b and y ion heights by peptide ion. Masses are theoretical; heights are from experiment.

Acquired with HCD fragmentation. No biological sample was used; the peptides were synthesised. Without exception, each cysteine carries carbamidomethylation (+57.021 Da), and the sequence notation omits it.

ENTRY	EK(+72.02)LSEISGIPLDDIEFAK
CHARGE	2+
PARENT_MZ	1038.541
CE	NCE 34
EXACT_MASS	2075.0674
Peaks
1047.536 | 1.000 y9
330.166 | 0.482 b2
494.261 | 0.462 y4
1304.673 | 0.300 y12
607.345 | 0.231 y5
147.113 | 0.211 y1
722.372 | 0.191 y6
1217.641 | 0.173 y11
443.250 | 0.173 b3
365.218 | 0.122 y3
1633.832 | 0.093 y15
1417.757 | 0.090 y13
218.150 | 0.086 y2
530.282 | 0.072 b4
950.483 | 0.062 y8
837.399 | 0.062 y7

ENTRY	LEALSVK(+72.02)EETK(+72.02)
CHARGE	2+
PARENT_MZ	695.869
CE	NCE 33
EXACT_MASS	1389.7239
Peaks
243.134 | 1.000 b2
964.483 | 0.903 y7
314.171 | 0.600 b3
1148.604 | 0.582 y9
778.383 | 0.490 y5
1077.567 | 0.325 y8
877.451 | 0.268 y6
578.267 | 0.203 y4
1277.647 | 0.089 y10
449.224 | 0.063 y3
219.134 | 0.046 y1

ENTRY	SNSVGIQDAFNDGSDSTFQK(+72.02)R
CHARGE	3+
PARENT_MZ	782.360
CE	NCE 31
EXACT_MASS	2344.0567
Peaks
175.119 | 1.000 y1
650.362 | 0.988 y4
503.294 | 0.948 y3
838.442 | 0.903 y6
202.082 | 0.747 b2
953.469 | 0.662 y7
751.410 | 0.642 y5
375.235 | 0.614 y2
289.114 | 0.553 b3
1097.522 | 0.544 y9
445.204 | 0.353 b5
1040.501 | 0.278 y8
1212.549 | 0.272 y10
1326.592 | 0.214 y11
325.685 | 0.149 y4 2+
376.208 | 0.134 y5 2+
801.374 | 0.091 b8
1544.698 | 0.089 y13
558.288 | 0.086 b6
388.183 | 0.084 b4
686.347 | 0.073 b7
737.334 | 0.067 y12 2+
872.411 | 0.066 b9
1659.724 | 0.038 y14
1019.479 | 0.038 b10
419.725 | 0.033 y6 2+
950.937 | 0.030 y16 2+
520.754 | 0.022 y8 2+
1473.661 | 0.020 y12
979.448 | 0.019 y17 2+
1507.630 | 0.015 b15
606.778 | 0.013 y10 2+
1305.571 | 0.008 b13
663.800 | 0.007 y11 2+
1392.603 | 0.006 b14
772.852 | 0.004 y13 2+
830.366 | 0.004 y14 2+
1248.549 | 0.004 b12
549.265 | 0.003 y9 2+

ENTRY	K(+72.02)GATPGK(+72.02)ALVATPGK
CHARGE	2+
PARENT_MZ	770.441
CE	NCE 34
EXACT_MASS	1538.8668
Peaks
329.182 | 1.000 b3
301.187 | 0.997 y3
1110.652 | 0.944 y11
258.145 | 0.470 b2
402.235 | 0.359 y4
430.230 | 0.260 b4
555.830 | 0.183 y11 2+
204.134 | 0.146 y2
473.272 | 0.145 y5
572.340 | 0.129 y6
756.461 | 0.129 y8
1211.699 | 0.124 y12
1013.599 | 0.114 y10
685.424 | 0.091 y7
147.113 | 0.084 y1
1339.758 | 0.062 y14
968.541 | 0.058 b9
1282.737 | 0.049 y13
606.353 | 0.048 y12 2+
855.457 | 0.047 b8
527.282 | 0.043 b5
1067.609 | 0.042 b10
956.578 | 0.039 y9
784.420 | 0.028 b7
1138.647 | 0.018 b11
584.304 | 0.015 b6
1239.694 | 0.014 b12
392.714 | 0.012 b7 2+
484.774 | 0.012 b9 2+
534.308 | 0.010 b10 2+
428.232 | 0.010 b8 2+
697.388 | 0.008 b14 2+

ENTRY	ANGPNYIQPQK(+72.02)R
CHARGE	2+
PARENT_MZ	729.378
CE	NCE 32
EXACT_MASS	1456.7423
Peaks
600.346 | 1.000 y4
728.405 | 0.624 y5
841.489 | 0.497 y6
175.119 | 0.145 y1
1004.552 | 0.122 y7
608.328 | 0.114 y9 2+
1118.595 | 0.108 y8
243.109 | 0.063 b3
1272.670 | 0.059 y10
186.087 | 0.043 b2
375.235 | 0.042 y2
617.268 | 0.039 b6
503.294 | 0.026 y3
1215.648 | 0.017 y9
421.248 | 0.010 y6 2+
454.204 | 0.003 b5
858.410 | 0.003 b8

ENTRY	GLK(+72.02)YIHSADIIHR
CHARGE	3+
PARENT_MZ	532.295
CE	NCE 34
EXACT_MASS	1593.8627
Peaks
811.442 | 1.000 y7
712.886 | 0.835 y11 2+
175.119 | 0.772 y1
948.501 | 0.686 y8
474.754 | 0.595 y8 2+
171.113 | 0.325 b2
724.410 | 0.300 y6
371.229 | 0.290 b3
653.373 | 0.289 y5
538.346 | 0.278 y4
612.828 | 0.246 y10 2+
425.262 | 0.238 y3
531.296 | 0.184 y9 2+
312.178 | 0.163 y2
1061.585 | 0.098 y9

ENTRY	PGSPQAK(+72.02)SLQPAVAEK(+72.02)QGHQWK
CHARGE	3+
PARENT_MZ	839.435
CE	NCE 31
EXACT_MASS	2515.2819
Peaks
461.251 | 1.000 y3
147.113 | 0.910 y1
1183.585 | 0.863 y9
1450.744 | 0.857 y12
738.378 | 0.698 b7
1112.548 | 0.543 y8
825.410 | 0.527 b8
242.114 | 0.494 b3
155.081 | 0.464 b2
655.331 | 0.458 y5
1066.553 | 0.409 b10
538.262 | 0.399 b6
983.506 | 0.371 y7
725.875 | 0.370 y12 2+
467.225 | 0.367 b5
783.390 | 0.355 y6
413.209 | 0.347 b8 2+
582.306 | 0.337 b11 2+
598.310 | 0.329 y4
1282.654 | 0.316 y10
333.192 | 0.268 y2
641.831 | 0.232 y10 2+
369.693 | 0.214 b7 2+
1138.095 | 0.195 y19 2+
1025.539 | 0.191 y17 2+
938.494 | 0.180 b9
1234.643 | 0.154 b12
592.296 | 0.144 y9 2+
1185.595 | 0.113 b21 2+
339.166 | 0.100 b4
889.963 | 0.100 y15 2+
846.447 | 0.099 y14 2+
556.778 | 0.090 y8 2+
492.257 | 0.089 y7 2+
789.905 | 0.080 y13 2+
1353.691 | 0.075 y11
617.825 | 0.070 b12 2+
1333.711 | 0.067 b13
767.399 | 0.054 b15 2+
469.751 | 0.048 b9 2+
1092.556 | 0.046 b20 2+
990.021 | 0.042 y16 2+
1210.122 | 0.040 y21 2+
867.457 | 0.030 b16 2+
1533.791 | 0.026 b15
328.169 | 0.025 y5 2+
931.486 | 0.023 b17 2+
299.658 | 0.018 y4 2+
392.198 | 0.014 y6 2+